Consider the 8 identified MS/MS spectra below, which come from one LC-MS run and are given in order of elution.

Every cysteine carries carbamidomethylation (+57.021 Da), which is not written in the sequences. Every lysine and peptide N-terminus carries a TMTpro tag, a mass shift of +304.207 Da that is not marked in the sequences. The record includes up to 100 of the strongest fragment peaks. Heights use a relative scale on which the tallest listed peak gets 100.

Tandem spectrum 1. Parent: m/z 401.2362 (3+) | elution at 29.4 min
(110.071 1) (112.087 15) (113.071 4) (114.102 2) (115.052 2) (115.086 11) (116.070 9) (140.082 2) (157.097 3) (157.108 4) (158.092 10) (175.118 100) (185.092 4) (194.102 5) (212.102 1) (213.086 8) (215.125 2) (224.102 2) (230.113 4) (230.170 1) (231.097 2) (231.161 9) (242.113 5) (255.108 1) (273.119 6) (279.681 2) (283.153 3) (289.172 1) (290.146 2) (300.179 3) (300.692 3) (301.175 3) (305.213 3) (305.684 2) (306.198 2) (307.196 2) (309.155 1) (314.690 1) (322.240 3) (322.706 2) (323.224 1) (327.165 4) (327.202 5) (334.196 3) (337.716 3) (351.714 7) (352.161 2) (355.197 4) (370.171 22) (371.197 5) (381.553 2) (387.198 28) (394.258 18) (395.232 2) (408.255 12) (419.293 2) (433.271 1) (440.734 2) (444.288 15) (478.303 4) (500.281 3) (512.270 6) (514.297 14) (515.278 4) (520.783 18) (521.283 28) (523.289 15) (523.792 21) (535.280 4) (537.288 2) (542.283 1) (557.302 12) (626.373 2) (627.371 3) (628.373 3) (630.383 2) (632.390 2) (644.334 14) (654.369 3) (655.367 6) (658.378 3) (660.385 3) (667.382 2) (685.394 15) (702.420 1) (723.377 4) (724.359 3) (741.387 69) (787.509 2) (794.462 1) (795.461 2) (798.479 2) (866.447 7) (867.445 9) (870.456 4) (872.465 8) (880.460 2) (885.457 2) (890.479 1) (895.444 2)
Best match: RPSGIPDR (prob. 0.99)
Calculated mass: 1200.6900 Da; Backbone bonds with an ion: 7 of 7; Neutral mass: 1200.687 Da; Order taken from the database: none
Interpreted peaks: y1 at 175.118; y2 at 290.146; y3 at 387.198; y3²⁺ at 194.102; y4 at 500.281; y5 at 557.302; y6 at 644.334; y7 at 741.387; y7²⁺ at 371.197; b1²⁺ at 231.161; b4 at 702.420; b4²⁺ at 351.714; b5²⁺ at 408.255; b7²⁺ at 514.297; y1-H2O at 157.108; y1-NH3 at 158.092; y2-NH3 at 273.119; y3-NH3 at 370.171; y7-H2O at 723.377; y7-NH3 at 724.359; b3-NH3 at 628.373; b3-NH3²⁺ at 314.690; b4-NH3 at 685.394; b5-NH3 at 798.479; p-H2O³⁺ at 395.232; int PS-CO at 157.097; int PS at 185.092; int PD at 213.086; int PSG-H2O at 224.102; int PSG at 242.113; int PSGI at 355.197; R-NH3 immonium at 112.087; cleaved tag at 305.213

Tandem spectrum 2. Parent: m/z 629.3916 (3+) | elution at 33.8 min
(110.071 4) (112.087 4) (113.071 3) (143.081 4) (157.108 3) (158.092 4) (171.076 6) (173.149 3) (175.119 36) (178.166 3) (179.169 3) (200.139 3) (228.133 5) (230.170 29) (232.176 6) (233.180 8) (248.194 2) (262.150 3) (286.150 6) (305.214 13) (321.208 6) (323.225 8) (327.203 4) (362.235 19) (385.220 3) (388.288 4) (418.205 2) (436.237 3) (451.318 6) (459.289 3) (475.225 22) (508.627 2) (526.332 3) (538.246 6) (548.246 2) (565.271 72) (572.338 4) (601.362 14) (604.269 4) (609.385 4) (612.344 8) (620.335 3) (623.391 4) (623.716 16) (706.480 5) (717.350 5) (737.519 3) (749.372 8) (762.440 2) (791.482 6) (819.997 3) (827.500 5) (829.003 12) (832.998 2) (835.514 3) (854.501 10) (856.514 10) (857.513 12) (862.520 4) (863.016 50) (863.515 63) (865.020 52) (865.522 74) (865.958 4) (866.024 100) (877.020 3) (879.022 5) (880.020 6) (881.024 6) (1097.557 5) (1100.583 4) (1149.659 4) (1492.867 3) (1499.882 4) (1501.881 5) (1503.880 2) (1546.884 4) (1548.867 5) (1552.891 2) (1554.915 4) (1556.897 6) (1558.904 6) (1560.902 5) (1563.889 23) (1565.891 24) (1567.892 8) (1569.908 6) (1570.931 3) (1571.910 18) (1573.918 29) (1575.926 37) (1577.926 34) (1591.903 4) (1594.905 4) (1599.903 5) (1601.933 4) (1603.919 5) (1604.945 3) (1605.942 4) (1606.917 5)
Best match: KKLEGGGER (prob. 0.90)
Calculated mass: 1885.1567 Da; Backbone bonds with an ion: 6 of 8; Neutral mass: 1885.153 Da; Order taken from the database: G6-E8
Interpreted peaks: y1 at 175.119; y4 at 418.205; y5 at 475.225; y6 at 604.269; y7 at 717.350; y8 at 1149.659; b1 at 737.519; b4²⁺ at 706.480; b8²⁺ at 856.514; y1-H2O at 157.108; y1-NH3 at 158.092; y2-H2O at 286.150; p-H2O³⁺ at 623.391; p-NH3³⁺ at 623.716; R-NH3 immonium at 112.087; cleaved tag at 305.214

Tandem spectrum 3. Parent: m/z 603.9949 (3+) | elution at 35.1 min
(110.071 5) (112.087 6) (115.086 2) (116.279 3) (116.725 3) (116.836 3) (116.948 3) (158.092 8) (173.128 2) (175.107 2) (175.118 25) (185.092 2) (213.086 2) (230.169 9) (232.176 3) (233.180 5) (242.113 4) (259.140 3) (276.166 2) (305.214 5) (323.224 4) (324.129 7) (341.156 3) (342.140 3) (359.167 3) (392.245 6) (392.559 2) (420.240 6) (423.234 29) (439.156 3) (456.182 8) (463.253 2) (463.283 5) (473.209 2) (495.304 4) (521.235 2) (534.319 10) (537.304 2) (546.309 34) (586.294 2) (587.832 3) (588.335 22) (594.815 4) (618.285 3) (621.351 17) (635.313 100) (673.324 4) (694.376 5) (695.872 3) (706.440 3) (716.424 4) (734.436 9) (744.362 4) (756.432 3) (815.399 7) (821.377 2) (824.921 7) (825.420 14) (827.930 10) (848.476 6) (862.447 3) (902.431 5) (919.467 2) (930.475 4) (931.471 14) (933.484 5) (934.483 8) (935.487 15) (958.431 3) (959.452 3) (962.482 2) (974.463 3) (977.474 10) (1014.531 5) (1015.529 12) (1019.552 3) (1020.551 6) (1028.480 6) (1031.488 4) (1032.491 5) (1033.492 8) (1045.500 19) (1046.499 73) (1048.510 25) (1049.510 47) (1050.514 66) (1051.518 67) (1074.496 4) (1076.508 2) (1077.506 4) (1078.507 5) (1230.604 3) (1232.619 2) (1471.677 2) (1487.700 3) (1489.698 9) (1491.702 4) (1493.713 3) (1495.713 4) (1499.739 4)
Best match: DKHADPDFTR (prob. 0.99)
Calculated mass: 1808.9666 Da; Backbone bonds with an ion: 7 of 9; Neutral mass: 1808.963 Da; Order taken from the database: A4-D5, P6-D7
Interpreted peaks: y1 at 175.118; y2 at 276.166; y3 at 423.234; y5 at 635.313; y7 at 821.377; y8 at 958.431; y9²⁺ at 695.872; b1 at 420.240; b3²⁺ at 495.304; b5²⁺ at 588.335; b7²⁺ at 694.376; y1-NH3 at 158.092; y2-NH3 at 259.140; y4-NH3 at 521.235; y5-NH3 at 618.285; a1 at 392.245; int HAD at 324.129; int KHAD at 756.432; H immonium at 110.071; R-NH3 immonium at 112.087; cleaved tag at 305.214

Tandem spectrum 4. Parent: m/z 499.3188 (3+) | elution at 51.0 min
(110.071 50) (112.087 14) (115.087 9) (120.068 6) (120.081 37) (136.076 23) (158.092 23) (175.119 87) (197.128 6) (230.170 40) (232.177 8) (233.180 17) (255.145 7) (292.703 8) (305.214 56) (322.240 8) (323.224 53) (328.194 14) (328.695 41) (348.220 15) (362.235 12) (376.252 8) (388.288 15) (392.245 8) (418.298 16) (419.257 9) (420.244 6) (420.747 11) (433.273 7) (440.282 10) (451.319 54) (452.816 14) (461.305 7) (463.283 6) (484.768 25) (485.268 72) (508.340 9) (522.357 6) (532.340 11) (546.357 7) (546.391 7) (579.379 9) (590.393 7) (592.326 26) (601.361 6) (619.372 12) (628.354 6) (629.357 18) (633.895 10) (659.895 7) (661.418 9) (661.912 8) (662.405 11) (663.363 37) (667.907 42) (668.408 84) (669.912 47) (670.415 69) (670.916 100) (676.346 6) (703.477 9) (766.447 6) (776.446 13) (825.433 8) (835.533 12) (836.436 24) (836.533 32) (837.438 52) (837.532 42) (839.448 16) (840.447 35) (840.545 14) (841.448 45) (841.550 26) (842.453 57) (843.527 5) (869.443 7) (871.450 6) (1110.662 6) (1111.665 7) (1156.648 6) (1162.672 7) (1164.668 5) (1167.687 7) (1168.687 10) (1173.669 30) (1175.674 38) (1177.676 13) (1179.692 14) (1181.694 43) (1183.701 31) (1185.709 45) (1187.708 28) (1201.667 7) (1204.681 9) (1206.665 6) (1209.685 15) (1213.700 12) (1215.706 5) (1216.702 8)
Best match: SAEAILKR (prob. 0.90)
Calculated mass: 1494.9379 Da; Backbone bonds with an ion: 6 of 7; Neutral mass: 1494.935 Da; Order taken from the database: L6-K7
Interpreted peaks: y1 at 175.119; y5²⁺ at 452.816; b1 at 392.245; b2 at 463.283; b3 at 592.326; b4 at 663.363; b5 at 776.446; b7²⁺ at 661.418; y1-NH3 at 158.092; y2-NH3 at 590.393; y3-NH3 at 703.477; R-NH3 immonium at 112.087; cleaved tag at 305.214

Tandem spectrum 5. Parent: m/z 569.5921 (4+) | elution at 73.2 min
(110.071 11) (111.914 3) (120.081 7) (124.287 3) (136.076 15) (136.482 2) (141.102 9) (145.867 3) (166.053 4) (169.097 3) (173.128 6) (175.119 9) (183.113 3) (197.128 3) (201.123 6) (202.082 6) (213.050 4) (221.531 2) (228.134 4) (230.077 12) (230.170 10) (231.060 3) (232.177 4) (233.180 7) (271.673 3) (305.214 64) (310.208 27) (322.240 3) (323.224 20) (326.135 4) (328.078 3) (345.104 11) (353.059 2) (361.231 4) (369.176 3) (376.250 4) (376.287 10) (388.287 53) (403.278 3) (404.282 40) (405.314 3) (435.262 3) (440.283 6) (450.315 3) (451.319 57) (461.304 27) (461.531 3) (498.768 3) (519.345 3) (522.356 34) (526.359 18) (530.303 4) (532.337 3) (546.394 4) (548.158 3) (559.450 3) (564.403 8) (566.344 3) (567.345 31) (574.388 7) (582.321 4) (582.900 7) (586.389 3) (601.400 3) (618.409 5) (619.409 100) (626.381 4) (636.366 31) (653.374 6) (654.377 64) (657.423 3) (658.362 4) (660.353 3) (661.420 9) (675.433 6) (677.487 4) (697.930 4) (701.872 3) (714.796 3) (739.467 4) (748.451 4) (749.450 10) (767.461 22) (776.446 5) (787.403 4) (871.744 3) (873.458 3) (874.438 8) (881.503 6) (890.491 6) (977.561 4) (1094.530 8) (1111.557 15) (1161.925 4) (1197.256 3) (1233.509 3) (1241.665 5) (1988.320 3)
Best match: VYSLNDDLKPAK (prob. 0.99)
Calculated mass: 2274.3405 Da; Backbone bonds with an ion: 10 of 11; Neutral mass: 2274.339 Da; Order taken from the database: none
Interpreted peaks: y1 at 451.319; y2 at 522.356; y3 at 619.409; y3²⁺ at 310.208; y4²⁺ at 526.359; y5²⁺ at 582.900; y7²⁺ at 697.930; b1 at 404.282; b2 at 567.345; b3 at 654.377; b4 at 767.461; b5 at 881.503; b7 at 1111.557; y3-H2O at 601.400; y5-NH3²⁺ at 574.388; b3-H2O at 636.366; b4-H2O at 749.450; b7-NH3 at 1094.530; a1 at 376.287; a3 at 626.381; a4 at 739.467; int PA-CO at 141.102; int PA at 169.097; int SL-CO at 173.128; int SL-H2O at 183.113; int SL at 201.123; int ND-CO at 202.082; int LN at 228.134; int ND at 230.077; int DD at 231.060; int NDD at 345.104; int LK at 546.394; int DLK at 661.420; int DDLK at 776.446; Y immonium at 136.076; cleaved tag at 305.214

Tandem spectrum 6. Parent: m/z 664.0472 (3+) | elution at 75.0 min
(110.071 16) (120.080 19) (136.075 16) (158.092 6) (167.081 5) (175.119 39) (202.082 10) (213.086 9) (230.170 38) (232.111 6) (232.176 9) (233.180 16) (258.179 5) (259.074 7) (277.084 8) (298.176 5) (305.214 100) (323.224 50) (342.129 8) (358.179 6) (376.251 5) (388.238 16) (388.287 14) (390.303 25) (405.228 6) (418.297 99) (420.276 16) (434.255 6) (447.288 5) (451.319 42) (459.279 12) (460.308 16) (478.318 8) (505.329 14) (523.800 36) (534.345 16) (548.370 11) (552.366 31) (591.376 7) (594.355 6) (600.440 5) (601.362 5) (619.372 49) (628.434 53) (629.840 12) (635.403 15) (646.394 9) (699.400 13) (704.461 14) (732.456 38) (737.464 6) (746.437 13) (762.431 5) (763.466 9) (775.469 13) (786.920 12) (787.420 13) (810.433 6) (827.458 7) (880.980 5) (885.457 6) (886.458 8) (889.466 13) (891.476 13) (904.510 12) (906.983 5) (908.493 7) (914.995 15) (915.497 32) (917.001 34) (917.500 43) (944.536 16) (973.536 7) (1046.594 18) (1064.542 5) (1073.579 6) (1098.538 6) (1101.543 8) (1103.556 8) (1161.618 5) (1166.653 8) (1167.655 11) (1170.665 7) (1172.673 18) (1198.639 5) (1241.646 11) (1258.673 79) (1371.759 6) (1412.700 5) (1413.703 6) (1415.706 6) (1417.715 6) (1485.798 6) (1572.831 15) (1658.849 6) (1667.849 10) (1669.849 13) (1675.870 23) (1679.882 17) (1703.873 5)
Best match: ISNIPDEYFKR (prob. 0.99)
Calculated mass: 1989.1181 Da; Backbone bonds with an ion: 8 of 10; Neutral mass: 1989.120 Da; Order taken from the database: Y8-K10
Interpreted peaks: y1 at 175.119; y4²⁺ at 459.279; y5 at 1046.594; y5²⁺ at 523.800; y6 at 1161.618; y7 at 1258.673; y7²⁺ at 629.840; y8 at 1371.759; y9 at 1485.798; y10 at 1572.831; y10²⁺ at 786.920; b1 at 418.297; b2 at 505.329; b3 at 619.372; b4 at 732.456; b6 at 944.536; b7 at 1073.579; y1-NH3 at 158.092; y3-NH3 at 737.464; y7-NH3 at 1241.646; b3-H2O at 601.362; a1 at 390.303; a3 at 591.376; a4 at 704.461; int PDE at 342.129; F immonium at 120.080; Y immonium at 136.075; cleaved tag at 305.214; y10²⁺+i at 787.420

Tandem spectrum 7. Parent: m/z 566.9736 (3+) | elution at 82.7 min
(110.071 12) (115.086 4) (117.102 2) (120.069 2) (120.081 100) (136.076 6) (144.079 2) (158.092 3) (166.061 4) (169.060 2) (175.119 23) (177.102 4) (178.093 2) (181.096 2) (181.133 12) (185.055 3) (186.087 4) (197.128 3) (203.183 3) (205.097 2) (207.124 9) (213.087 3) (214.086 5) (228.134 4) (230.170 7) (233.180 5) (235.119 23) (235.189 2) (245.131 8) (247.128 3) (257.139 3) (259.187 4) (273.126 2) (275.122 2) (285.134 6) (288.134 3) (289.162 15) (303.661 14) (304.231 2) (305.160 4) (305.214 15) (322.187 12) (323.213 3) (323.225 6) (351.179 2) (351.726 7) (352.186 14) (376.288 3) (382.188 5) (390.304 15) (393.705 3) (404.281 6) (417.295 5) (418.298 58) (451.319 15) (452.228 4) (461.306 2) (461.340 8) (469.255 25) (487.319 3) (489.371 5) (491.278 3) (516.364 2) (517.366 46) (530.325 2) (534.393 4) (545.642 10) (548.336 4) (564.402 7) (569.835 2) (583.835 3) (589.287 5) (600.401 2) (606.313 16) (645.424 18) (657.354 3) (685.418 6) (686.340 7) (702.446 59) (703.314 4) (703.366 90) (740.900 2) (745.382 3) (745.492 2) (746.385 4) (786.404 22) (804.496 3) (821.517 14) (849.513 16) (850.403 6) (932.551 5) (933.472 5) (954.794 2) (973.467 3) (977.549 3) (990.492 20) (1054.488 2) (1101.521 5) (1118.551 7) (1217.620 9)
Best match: LVQGFM(+15.99)PHFFR (prob. 0.99)
Calculated mass: 1697.9037 Da; Backbone bonds with an ion: 10 of 10; Neutral mass: 1697.899 Da; Order taken from the database: none
Interpreted peaks: y1 at 175.119; y2 at 322.187; y3 at 469.255; y4 at 606.313; y4²⁺ at 303.661; y5 at 703.366; y5²⁺ at 352.186; y6 at 850.403; y8 at 1054.488; b1 at 418.298; b2 at 517.366; b3 at 645.424; b4 at 702.446; b5 at 849.513; y1-NH3 at 158.092; y2-NH3 at 305.160; y3-NH3 at 452.228; y4-NH3 at 589.287; y5-NH3 at 686.340; y6-CH4SO at 786.404; y7-CH4SO at 933.472; y8-CH4SO at 990.492; y9-CH4SO at 1118.551; y10-CH4SO at 1217.620; b4-NH3 at 685.418; b6-CH4SO at 932.551; a1 at 390.304; a2 at 489.371; a5 at 821.517; p-CH4SO³⁺ at 545.642; int GF-CO at 177.102; int QG at 186.087; int GF at 205.097; int PH-CO at 207.124; int VQ at 228.134; int PH at 235.119; int HF-CO at 257.139; int HF at 285.134; int PHF at 382.188; H immonium at 110.071; F immonium at 120.081; cleaved tag at 305.214

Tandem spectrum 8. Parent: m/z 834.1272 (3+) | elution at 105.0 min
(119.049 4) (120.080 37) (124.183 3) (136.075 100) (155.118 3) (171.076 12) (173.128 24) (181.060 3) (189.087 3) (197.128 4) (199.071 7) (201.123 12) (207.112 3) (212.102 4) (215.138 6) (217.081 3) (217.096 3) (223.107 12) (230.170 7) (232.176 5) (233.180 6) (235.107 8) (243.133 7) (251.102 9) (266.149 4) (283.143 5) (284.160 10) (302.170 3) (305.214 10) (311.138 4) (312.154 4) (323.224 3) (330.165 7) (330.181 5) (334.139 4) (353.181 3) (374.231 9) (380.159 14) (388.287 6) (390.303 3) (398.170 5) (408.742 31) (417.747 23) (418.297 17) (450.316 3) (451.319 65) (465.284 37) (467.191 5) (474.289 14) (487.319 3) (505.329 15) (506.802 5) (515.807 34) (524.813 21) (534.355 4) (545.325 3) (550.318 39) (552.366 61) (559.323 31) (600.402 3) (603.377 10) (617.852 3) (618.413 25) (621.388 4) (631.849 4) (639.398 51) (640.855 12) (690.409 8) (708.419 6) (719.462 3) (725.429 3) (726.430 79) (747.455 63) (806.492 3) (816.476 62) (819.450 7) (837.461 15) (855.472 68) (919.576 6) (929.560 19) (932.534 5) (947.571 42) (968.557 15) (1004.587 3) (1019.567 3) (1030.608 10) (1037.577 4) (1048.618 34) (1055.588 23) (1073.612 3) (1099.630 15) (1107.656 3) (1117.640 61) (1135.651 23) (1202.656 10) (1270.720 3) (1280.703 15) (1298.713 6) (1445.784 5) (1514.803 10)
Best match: LSLESLTSYFSIESSTK (prob. 0.99)
Calculated mass: 2499.3605 Da; Backbone bonds with an ion: 15 of 16; Neutral mass: 2499.360 Da; Order taken from the database: S5-L6
Interpreted peaks: y1 at 451.319; y2 at 552.366; y3 at 639.398; y4 at 726.430; y5 at 855.472; y6 at 968.557; y7 at 1055.588; y8 at 1202.656; b1 at 418.297; b2 at 505.329; b3 at 618.413; b4 at 747.455; b6 at 947.571; b7 at 1048.618; b8 at 1135.651; b9 at 1298.713; b10 at 1445.784; y2-H2O at 534.355; y3-H2O at 621.388; y4-H2O at 708.419; y5-H2O at 837.461; y7-H2O at 1037.577; b2-H2O at 487.319; b3-H2O at 600.402; b5-H2O at 816.476; b6-H2O at 929.560; b7-H2O at 1030.608; b8-H2O at 1117.640; b9-H2O at 1280.703; b11-H2O at 1514.803; a1 at 390.303; a4 at 719.462; a6 at 919.576; a8 at 1107.656; a9 at 1270.720; int TS-H2O at 171.076; int SL-CO at 173.128; int TS at 189.087; int LT-H2O at 197.128; int ES-H2O at 199.071; int SL at 201.123; int FS-CO at 207.112; int LT at 215.138; int ES at 217.081; int FS-H2O at 217.096; int SY-CO at 223.107; int FS at 235.107; int LE at 243.133; int SY at 251.102; int YF-CO at 283.143; int SLT-H2O at 284.160; int SLT at 302.170; int YF at 311.138; int SLE-H2O at 312.154; int SLE at 330.165; int SYF-H2O at 380.159; int SYF at 398.170; F immonium at 120.080; Y immonium at 136.075; cleaved tag at 305.214

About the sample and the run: The specimen is from Homo sapiens. Digestion: trypsin. Data were collected with HCD fragmentation on Orbitrap Exploris 480.